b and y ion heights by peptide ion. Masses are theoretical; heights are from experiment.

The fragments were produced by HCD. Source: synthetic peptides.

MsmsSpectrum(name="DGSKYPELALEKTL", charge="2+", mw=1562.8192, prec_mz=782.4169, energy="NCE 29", mzs=np.array([551.246, 1013.588, 716.870, 361.245, 388.183, 961.463, 1203.589, 233.150, 1074.547, 1176.651, 490.287, 890.425, 724.903, 481.235, 674.408, 603.371, 777.341, 787.492, 445.716, 260.088, 652.877, 1331.684, 648.299, 666.346, 696.393, 132.102, 537.777, 916.535, 173.056, 507.298, 602.298, 588.829]), intensities=np.array([999, 699, 500, 440, 380, 360, 350, 230, 230, 230, 200, 190, 170, 160, 130, 120, 100, 80, 70, 60, 60, 50, 40, 40, 40, 30, 30, 30, 20, 20, 20, 10]), ann=["b5", "y9", "b13++", "y3", "b4", "b9", "b11", "y2", "b10", "y10", "y4", "b8", "y13++", "b9++", "y6", "y5", "b7", "y7", "b8++", "b3", "y11++", "b12", "b6", "b12++", "y12++", "y1", "b10++", "y8", "b2", "y9++", "b11++", "y10++"])

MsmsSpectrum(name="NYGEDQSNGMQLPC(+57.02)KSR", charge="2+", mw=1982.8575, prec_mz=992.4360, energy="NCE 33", mzs=np.array([647.329, 1277.609, 760.413, 853.883, 278.114, 888.472, 1076.534, 262.151, 1190.577, 703.337, 175.119, 335.135, 760.851, 1019.513]), intensities=np.array([999, 240, 222, 222, 185, 185, 166, 130, 92, 74, 55, 55, 55, 55]), ann=["y5", "y11", "y6", "y15++", "b2", "y7", "y9", "y2", "y10", "y12++", "y1", "b3", "y13++", "y8"])

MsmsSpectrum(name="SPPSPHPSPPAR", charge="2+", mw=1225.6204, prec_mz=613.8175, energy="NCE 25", mzs=np.array([1042.543, 521.775, 624.346, 570.301, 185.092, 858.458, 603.289, 429.733, 945.490, 369.177, 175.119, 440.262, 787.373]), intensities=np.array([999, 789, 779, 709, 529, 440, 390, 320, 280, 230, 190, 170, 140]), ann=["y10", "y10++", "y6", "y11++", "b2", "y8", "b6", "y8++", "y9", "b4", "y1", "y4", "b8"])

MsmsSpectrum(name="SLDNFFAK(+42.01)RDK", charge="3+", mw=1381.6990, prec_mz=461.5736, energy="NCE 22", mzs=np.array([591.799, 201.123, 534.285, 648.341, 477.264, 316.150, 403.730]), intensities=np.array([999, 120, 80, 60, 30, 10, 10]), ann=["y9++", "b2", "y8++", "y10++", "y7++", "b3", "y6++"])

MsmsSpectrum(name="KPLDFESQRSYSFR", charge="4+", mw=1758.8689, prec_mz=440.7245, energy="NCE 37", mzs=np.array([515.757, 454.266, 175.119, 601.334, 659.315, 409.219, 580.278, 226.155, 572.283, 472.241, 339.239, 473.237, 322.187, 408.212, 653.812, 730.377, 711.326]), intensities=np.array([999, 380, 350, 290, 240, 230, 200, 180, 180, 170, 150, 80, 70, 50, 40, 30, 20]), ann=["y8++", "b4", "y1", "b5", "y5", "y3", "y9++", "b2", "y4", "y7++", "b3", "b8++", "y2", "y6++", "y10++", "b6", "y11++"])

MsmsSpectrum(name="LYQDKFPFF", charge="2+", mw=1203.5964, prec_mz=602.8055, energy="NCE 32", mzs=np.array([410.207, 166.086, 795.404, 277.155, 557.276, 928.456, 800.398, 313.155, 520.240, 685.371, 648.335, 405.213, 892.456, 1039.525, 446.732, 1091.520, 464.732, 546.263, 398.205]), intensities=np.array([999, 719, 569, 450, 430, 430, 370, 330, 180, 180, 130, 110, 110, 110, 100, 100, 50, 50, 10]), ann=["y3", "y1", "b6", "b2", "y4", "y7", "y6", "y2", "b4", "y5", "b5", "b3", "b7", "b8", "b7++", "y8", "y7++", "y8++", "b6++"])

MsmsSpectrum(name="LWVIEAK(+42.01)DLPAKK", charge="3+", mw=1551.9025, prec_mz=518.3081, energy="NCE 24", mzs=np.array([627.377, 720.417, 577.843, 300.171, 521.301, 443.298, 1041.594, 399.239, 456.779, 671.409, 556.382, 912.551, 841.514]), intensities=np.array([999, 260, 220, 200, 70, 40, 40, 30, 30, 30, 20, 20, 10]), ann=["y11++", "y12++", "y10++", "b2", "y9++", "y4", "y9", "b3", "y8++", "y6", "y5", "y8", "y7"])

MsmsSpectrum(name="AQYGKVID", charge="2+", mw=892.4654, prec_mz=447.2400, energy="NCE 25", mzs=np.array([694.377, 200.103, 531.314, 647.351, 134.045, 760.435, 363.166, 247.129, 411.721, 548.283, 474.292, 324.179, 346.197, 380.721]), intensities=np.array([999, 639, 230, 210, 100, 70, 60, 50, 50, 50, 30, 10, 10, 10]), ann=["y6", "b2", "y5", "b6", "y1", "b7", "b3", "y2", "y7++", "b5", "y4", "b6++", "y3", "b7++"])

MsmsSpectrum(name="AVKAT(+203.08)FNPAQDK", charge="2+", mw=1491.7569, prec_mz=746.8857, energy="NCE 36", mzs=np.array([558.288, 672.331, 819.400, 370.245, 390.198, 262.140, 147.113, 171.113, 299.208, 461.235, 552.290]), intensities=np.array([999, 360, 310, 280, 190, 170, 110, 110, 70, 70, 30]), ann=["y5", "y6", "y7", "b4", "y3", "y2", "y1", "b2", "b3", "y4", "b9++"])

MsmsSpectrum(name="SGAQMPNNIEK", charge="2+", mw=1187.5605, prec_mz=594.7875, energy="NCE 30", mzs=np.array([714.378, 845.419, 344.156, 216.098, 145.061, 147.113, 475.197, 357.693, 973.477, 617.325, 276.155, 503.282, 423.213, 1044.514, 389.239, 487.242, 522.761]), intensities=np.array([999, 400, 210, 160, 140, 120, 100, 80, 60, 50, 40, 40, 30, 30, 20, 20, 10]), ann=["y6", "y7", "b4", "b3", "b2", "y1", "b5", "y6++", "y8", "y5", "y2", "y4", "y7++", "y9", "y3", "y8++", "y9++"])

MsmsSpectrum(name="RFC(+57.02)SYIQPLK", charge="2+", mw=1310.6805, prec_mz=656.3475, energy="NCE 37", mzs=np.array([714.303, 955.445, 357.250, 827.387, 147.113, 260.197, 551.240, 357.655, 414.197, 464.207, 1165.582, 304.177, 478.226, 526.753, 1052.498, 485.308]), intensities=np.array([999, 919, 779, 759, 659, 370, 290, 90, 80, 50, 40, 20, 20, 20, 20, 10]), ann=["b5", "b7", "y3", "b6", "y1", "y2", "b4", "b5++", "b6++", "b3", "b9", "b2", "b7++", "b8++", "b8", "y4"])

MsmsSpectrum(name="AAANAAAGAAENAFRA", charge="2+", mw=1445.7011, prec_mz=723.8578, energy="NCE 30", mzs=np.array([906.443, 977.480, 1048.517, 399.199, 328.162, 778.384, 425.214, 849.421, 1119.554, 470.236, 143.081, 707.347, 214.119, 578.305, 1233.597, 246.156, 393.224, 541.273, 598.294, 464.262, 669.331, 1304.634]), intensities=np.array([999, 909, 699, 390, 370, 330, 210, 210, 210, 170, 150, 150, 120, 120, 80, 70, 70, 60, 50, 40, 40, 20]), ann=["y9", "y10", "y11", "b5", "b4", "y7", "y8++", "y8", "y12", "b6", "b2", "y6", "b3", "y5", "y13", "y2", "y3", "b7", "b8", "y4", "b9", "y14"])

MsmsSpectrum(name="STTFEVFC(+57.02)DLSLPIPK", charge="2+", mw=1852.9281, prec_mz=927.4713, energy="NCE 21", mzs=np.array([244.166, 454.302, 1189.629, 1042.560, 1288.697, 567.386, 665.314, 566.246, 654.419, 1417.740, 882.529, 1200.524, 812.383, 1610.777, 1287.556, 1400.640, 767.503, 437.203, 782.908, 1564.808, 290.135, 833.431, 1087.440, 357.250, 972.413, 147.113, 189.087, 1665.856, 1497.693]), intensities=np.array([999, 719, 649, 340, 290, 230, 210, 180, 180, 160, 120, 90, 80, 80, 70, 70, 60, 50, 50, 50, 40, 40, 40, 30, 30, 20, 20, 20, 10]), ann=["y2", "y4", "y10", "y9", "y11", "y5", "b6", "b5", "y6", "y12", "y8", "b10", "b7", "b14", "b11", "b12", "y7", "b4", "y13++", "y13", "b3", "y14++", "b9", "y3", "b8", "y1", "b2", "y14", "b13"])